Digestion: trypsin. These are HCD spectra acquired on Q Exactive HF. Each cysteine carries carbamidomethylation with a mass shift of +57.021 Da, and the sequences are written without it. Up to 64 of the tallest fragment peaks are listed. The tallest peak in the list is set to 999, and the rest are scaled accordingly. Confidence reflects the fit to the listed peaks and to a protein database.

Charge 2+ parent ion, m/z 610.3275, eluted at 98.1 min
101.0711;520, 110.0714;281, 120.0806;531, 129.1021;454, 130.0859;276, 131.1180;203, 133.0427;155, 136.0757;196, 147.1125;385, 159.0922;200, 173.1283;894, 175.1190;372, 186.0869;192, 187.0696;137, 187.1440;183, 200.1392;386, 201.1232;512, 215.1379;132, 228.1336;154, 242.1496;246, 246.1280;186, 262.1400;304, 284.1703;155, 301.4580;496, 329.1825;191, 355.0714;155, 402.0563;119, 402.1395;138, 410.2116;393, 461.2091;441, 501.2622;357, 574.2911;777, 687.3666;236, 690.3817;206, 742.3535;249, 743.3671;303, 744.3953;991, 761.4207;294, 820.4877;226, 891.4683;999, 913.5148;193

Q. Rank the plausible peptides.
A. SLQFGIIGNDR (very strong)

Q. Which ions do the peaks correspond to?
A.
imm(Q)	101.0711
imm(F)	120.0806
a2	173.1283
y1	175.1190
b2	201.1232
int. LQ	242.1496
b3	329.1825
y4	461.2091
y9-H2O²⁺	501.2622
y5	574.2911
y6	687.3666
y7	744.3953
y8	891.4683

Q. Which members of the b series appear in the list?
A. b2 and b3.

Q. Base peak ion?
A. You are looking at y8 at m/z 891.4683, which corresponds to the last 8 residues (FGIIGNDR), charge 1+.

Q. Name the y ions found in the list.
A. y1, y4, y5, y6, y7 and y8.